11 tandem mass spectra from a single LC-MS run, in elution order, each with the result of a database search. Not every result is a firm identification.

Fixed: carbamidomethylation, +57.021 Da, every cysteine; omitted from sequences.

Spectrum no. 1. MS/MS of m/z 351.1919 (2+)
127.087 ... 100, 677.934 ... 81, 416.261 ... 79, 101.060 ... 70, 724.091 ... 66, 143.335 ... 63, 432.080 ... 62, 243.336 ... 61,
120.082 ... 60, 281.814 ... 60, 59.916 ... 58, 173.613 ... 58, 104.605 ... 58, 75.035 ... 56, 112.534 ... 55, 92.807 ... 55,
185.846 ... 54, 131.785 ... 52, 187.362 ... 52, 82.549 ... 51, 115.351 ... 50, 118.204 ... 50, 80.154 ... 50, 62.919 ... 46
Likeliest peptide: GPMAAVR
ID confidence: 50%
Competing matches: something else, probability 50%
Explained peaks: {"a(2)": 127.09, "y(4)": 416.26}

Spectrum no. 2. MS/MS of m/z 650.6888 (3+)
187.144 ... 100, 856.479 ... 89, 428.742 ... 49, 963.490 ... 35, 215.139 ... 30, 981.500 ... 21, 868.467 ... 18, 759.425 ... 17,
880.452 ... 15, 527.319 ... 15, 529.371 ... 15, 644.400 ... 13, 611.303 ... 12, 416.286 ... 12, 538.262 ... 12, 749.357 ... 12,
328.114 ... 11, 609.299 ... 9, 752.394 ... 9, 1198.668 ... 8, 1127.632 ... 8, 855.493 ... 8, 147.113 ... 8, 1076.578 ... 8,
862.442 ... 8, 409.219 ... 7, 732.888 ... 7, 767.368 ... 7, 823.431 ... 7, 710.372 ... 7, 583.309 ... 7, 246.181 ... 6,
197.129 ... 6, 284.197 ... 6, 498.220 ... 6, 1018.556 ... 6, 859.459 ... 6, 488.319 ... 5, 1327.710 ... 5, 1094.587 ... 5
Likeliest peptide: TIASLHEAGTLPDDIGLVK
ID confidence: 99%
Intensity explained: 85%
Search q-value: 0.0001
Explained peaks: {"y(1)": 147.11, "a(2)": 187.14, "b(2)-H2O": 197.13, "b(2)": 215.14, "y(2)": 246.18, "internal PDD": 328.11, "internal ASLH": 409.22, "y(4)": 416.29, "y(8)++": 428.74, "internal PDDIG": 498.22, "y(5)": 529.37, "internal PDDIGL": 611.30, "y(6)": 644.40, "y(14)++": 732.89, "b(7)": 752.39, "y(7)": 759.43, "b(8)": 823.43, "y(8)": 856.48, "y(17)-H2O++": 859.46, "b(9)-H2O": 862.44, "y(17)++": 868.47, "b(9)": 880.45, "b(10)-H2O": 963.49, "b(10)": 981.50, "b(11)-H2O": 1076.58, "b(11)": 1094.59, "y(11)": 1127.63, "y(12)": 1198.67, "y(13)": 1327.71}
Likely co-fragmented peptide: GLIYSGALPPVSK [z=2] - b(3) 284.20, y(5) 527.32, y(9) 855.49, y(10) 1018.56

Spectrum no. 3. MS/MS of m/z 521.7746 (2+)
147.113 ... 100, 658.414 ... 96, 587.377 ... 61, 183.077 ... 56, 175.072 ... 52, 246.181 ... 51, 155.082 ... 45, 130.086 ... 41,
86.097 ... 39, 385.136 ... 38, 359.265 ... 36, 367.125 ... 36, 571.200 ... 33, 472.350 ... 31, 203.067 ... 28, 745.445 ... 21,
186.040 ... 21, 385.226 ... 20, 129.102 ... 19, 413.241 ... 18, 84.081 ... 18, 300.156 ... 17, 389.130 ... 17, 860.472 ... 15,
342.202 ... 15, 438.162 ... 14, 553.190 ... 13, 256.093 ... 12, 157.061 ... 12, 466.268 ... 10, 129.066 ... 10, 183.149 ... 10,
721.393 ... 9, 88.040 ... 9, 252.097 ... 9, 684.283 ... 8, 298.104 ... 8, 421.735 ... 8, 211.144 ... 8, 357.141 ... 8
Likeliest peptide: no confident match

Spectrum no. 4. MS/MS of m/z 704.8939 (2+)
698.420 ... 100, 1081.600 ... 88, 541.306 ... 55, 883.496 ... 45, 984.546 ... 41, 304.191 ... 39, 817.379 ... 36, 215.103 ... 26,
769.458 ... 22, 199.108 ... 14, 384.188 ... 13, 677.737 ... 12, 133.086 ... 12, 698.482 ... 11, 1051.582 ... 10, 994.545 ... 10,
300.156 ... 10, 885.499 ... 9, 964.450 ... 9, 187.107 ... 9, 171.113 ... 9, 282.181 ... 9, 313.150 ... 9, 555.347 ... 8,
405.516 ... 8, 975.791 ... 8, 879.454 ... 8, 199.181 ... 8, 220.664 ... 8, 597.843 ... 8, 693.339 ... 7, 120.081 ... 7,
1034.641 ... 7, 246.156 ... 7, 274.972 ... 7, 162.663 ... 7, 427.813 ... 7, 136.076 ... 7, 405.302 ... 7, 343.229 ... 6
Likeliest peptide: VDLPTNAPELIAR
ID confidence: 99%
Intensity explained: 62%
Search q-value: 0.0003
Explained peaks: {"internal PT-CO": 171.11, "a(2)": 187.11, "internal PT": 199.11, "b(2)": 215.10, "y(2)": 246.16, "internal PTN": 313.15, "internal PTNA": 384.19, "y(10)++": 541.31, "y(11)++": 597.84, "y(6)": 698.42, "y(7)": 769.46, "y(8)": 883.50, "y(9)": 984.55, "y(10)": 1081.60}

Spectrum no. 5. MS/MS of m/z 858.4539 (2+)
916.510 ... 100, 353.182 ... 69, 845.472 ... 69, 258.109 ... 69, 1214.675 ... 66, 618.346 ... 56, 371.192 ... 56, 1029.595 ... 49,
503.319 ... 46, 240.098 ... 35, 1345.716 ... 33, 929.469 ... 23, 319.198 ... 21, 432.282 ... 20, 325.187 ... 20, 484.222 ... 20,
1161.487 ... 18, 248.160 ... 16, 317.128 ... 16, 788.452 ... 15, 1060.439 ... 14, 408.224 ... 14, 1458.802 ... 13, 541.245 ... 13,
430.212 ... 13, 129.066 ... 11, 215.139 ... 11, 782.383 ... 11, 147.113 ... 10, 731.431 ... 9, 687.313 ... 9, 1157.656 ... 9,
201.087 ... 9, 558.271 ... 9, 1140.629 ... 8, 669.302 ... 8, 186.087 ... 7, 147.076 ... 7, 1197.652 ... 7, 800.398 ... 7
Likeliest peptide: (-17.03)-QQLIEQNKALM(+15.99)TATK
ID confidence: 40%
Competing matches: something else, probability 60%
Explained peaks: {"y(1)": 147.11, "b(2)": 240.10, "y(2)": 248.16, "y(3)": 319.20, "a(3)": 325.19, "b(3)": 353.18, "internal IEQ": 371.19, "y(12)-H2O": 1345.72, "y(13)-H2O": 1458.80}

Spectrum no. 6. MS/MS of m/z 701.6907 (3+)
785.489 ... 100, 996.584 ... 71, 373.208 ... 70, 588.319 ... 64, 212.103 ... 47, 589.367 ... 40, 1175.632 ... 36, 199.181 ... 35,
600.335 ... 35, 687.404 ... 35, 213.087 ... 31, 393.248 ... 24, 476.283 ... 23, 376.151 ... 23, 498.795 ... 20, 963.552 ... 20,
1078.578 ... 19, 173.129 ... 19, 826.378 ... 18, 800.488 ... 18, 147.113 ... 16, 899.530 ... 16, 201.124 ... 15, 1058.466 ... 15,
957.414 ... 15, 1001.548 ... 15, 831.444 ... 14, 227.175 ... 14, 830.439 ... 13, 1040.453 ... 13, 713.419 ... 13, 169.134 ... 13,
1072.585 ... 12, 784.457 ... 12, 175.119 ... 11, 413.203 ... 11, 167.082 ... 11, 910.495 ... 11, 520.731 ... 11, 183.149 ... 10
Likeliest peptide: ETSLCGLGMSAPNPVISTLR
ID confidence: 90%
Intensity explained: 34%
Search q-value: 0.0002
Explained peaks: {"y(1)": 175.12, "b(2)-H2O": 213.09, "y(7)++": 393.25, "b(4)-H2O": 413.20, "y(4)": 476.28, "y(9)++": 498.80, "y(5)": 589.37, "y(7)": 785.49, "y(8)": 899.53, "y(9)": 996.58}
Likely co-fragmented peptide: LLPDYLGEQLIK [z=2] - y(1) 147.11, b(2) 227.18, y(6) 687.40, y(7) 800.49, y(8) 963.55, y(9) 1078.58, y(10) 1175.63

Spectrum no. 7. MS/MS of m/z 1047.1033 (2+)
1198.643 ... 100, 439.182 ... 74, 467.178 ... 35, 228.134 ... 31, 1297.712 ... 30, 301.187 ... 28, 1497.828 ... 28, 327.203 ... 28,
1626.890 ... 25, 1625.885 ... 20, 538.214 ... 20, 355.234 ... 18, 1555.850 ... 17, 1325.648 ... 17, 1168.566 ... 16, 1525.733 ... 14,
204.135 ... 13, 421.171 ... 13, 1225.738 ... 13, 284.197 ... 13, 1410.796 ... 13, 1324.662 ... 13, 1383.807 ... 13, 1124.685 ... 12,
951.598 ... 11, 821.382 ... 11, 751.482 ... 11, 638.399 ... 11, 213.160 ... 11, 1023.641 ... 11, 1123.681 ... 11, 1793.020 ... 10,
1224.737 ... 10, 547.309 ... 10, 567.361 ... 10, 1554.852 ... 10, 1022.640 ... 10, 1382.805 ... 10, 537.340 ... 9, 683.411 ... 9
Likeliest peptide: VLAALQSLVPSDLDRLTPGK
ID confidence: 99%
Intensity explained: 41%
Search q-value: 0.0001
Explained peaks: {"y(2)": 204.14, "b(2)": 213.16, "b(3)": 284.20, "y(3)": 301.19, "b(4)": 355.23, "b(7)": 683.41, "y(11)": 1198.64, "y(12)": 1297.71, "y(13)": 1410.80, "y(14)": 1497.83, "y(15)": 1625.89, "y(15) isotope": 1626.89, "b(17)": 1793.02}

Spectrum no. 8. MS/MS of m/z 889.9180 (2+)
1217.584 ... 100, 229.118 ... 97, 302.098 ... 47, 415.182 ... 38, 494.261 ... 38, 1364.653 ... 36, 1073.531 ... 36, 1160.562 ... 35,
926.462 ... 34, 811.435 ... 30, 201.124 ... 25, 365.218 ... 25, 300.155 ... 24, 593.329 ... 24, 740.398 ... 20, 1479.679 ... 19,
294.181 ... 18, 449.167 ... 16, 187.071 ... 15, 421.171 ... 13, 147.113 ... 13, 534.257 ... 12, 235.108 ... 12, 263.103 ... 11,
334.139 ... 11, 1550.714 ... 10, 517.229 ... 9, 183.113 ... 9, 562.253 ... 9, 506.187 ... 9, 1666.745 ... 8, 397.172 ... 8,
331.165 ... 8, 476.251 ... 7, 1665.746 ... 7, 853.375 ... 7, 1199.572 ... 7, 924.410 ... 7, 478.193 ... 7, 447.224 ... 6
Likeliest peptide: not identified

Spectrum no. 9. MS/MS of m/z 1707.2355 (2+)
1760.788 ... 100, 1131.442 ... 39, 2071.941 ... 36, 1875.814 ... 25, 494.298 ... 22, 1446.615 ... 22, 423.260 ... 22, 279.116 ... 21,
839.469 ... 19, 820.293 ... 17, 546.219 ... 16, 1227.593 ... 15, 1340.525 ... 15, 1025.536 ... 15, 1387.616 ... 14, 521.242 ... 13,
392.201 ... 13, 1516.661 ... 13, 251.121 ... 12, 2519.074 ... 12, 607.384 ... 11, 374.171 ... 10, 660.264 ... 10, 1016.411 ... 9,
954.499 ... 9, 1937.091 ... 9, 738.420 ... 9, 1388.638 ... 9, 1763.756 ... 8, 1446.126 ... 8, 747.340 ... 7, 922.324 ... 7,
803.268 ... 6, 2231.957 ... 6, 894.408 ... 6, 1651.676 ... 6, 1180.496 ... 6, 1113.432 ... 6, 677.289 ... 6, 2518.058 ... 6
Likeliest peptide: unknown
Part of the spectrum fits: MFIEPEFGDNCPVDPFECSDADTMLAYLK [z=2] - b(2) 279.12, b(3) 392.20, y(3) 423.26, y(4) 494.30, b(4) 521.24, y(5) 607.38, y(6) 738.42, b(6) 747.34, y(7) 839.47, b(7) 894.41, y(8) 954.50, y(9) 1025.54, b(10) 1180.50, y(11) 1227.59, b(11) 1340.53, y(12) 1387.62, y(13) 1516.66, b(14) 1651.68, y(15) 1760.79, y(16) 1875.81, y(18) 2071.94, y(19) 2231.96, y(22) 2518.06

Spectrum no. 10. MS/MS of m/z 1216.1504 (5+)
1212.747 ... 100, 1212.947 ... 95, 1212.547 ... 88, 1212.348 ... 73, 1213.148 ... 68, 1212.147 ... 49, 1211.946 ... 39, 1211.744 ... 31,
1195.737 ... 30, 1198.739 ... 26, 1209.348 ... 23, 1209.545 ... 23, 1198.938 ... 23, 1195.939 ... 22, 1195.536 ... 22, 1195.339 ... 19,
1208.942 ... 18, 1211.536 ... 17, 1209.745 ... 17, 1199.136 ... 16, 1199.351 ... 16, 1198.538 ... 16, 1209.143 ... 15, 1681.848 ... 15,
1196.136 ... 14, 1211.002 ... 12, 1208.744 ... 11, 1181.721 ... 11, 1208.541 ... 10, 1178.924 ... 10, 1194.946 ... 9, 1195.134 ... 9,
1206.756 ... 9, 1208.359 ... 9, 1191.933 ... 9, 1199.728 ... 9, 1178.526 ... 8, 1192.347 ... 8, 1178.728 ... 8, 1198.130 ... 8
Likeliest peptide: no confident match

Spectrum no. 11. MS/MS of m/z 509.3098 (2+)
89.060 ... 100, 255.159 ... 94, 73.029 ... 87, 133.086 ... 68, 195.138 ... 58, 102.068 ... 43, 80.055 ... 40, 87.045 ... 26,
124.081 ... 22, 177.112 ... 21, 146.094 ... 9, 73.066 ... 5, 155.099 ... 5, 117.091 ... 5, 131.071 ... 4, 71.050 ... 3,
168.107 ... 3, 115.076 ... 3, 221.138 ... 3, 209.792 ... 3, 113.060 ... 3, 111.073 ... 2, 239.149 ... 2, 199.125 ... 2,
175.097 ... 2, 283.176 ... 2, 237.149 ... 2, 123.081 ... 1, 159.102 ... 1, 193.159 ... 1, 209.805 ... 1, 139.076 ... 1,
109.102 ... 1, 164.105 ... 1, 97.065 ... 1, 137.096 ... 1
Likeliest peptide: unassigned

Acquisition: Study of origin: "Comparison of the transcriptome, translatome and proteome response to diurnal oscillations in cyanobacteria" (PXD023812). organism=Synechocystis sp. PCC 6803 substr. GT-I. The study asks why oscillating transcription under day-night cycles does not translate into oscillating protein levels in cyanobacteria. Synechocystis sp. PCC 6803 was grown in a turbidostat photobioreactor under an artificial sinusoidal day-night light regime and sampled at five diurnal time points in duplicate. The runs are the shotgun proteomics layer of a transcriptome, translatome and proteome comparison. The sample: strain: PCC 6803 substrain GT-I; material: cells; medium: BG-11; setting: turbidostat photobioreactor, artificial day-night light regime, 7% CO2. The digest was prepared with trypsin. MS/MS on Q Exactive HF, fragmentation by HCD.